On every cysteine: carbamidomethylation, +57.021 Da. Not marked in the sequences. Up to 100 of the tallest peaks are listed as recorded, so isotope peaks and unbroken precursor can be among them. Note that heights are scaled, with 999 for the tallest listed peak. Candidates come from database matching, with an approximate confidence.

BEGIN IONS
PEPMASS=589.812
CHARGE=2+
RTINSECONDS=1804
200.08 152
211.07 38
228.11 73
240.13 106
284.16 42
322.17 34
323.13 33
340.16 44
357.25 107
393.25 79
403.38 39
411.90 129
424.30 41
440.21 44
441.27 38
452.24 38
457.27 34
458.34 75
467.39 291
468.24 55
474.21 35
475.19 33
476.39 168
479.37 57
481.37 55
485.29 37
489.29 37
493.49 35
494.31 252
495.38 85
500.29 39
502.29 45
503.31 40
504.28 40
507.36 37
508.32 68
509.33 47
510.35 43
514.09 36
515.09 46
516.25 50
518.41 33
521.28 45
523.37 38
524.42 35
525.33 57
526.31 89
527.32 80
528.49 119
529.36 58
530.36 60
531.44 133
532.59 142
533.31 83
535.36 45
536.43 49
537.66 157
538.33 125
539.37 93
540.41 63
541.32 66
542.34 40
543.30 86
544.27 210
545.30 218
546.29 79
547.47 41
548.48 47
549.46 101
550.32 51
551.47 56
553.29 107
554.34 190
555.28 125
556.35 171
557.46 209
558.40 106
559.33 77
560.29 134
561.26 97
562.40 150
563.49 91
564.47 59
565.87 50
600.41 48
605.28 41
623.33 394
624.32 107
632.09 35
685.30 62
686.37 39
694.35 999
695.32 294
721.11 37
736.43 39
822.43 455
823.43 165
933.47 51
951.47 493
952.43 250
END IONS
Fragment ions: 393.25 is y3; 494.31 is y4; 623.33 is y5; 694.35 is y6; 822.43 is y7; 411.90 is y7++; 951.47 is y8; 476.39 is y8++; 357.25 is b3; 485.29 is b4; 556.35 is b5; 685.30 is b6; 605.28 is y5-H2O; 211.07 is b2-NH3; 340.16 is b3-NH3; 538.33 is b5-H2O; 200.08 is a2; 457.27 is a4; 495.38 is y4 iso1; 624.32 is y5 iso1; 695.32 is y6 iso1; 823.43 is y7 iso1; 952.43 is y8 iso1
Peptide candidates:
1. NIEKAETFAR, 99%
PTMs: none | Formula: C51H83N15O17 | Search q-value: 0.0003 | Protein match: Putative malate dehydrogenase (TCDM_10378, V5D3E1) | Residues the ladder does not order: N1-I2, F8-R10

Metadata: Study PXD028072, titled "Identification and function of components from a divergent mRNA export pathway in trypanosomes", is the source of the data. The sample was prepared from Trypanosoma cruzi Dm28c. Experimental condition: strain: Dm28c; genotype: wild type. Digestion enzyme: trypsin. Instrument used: LTQ Orbitrap XL ETD. Fragment tolerance: 0.5 m/z.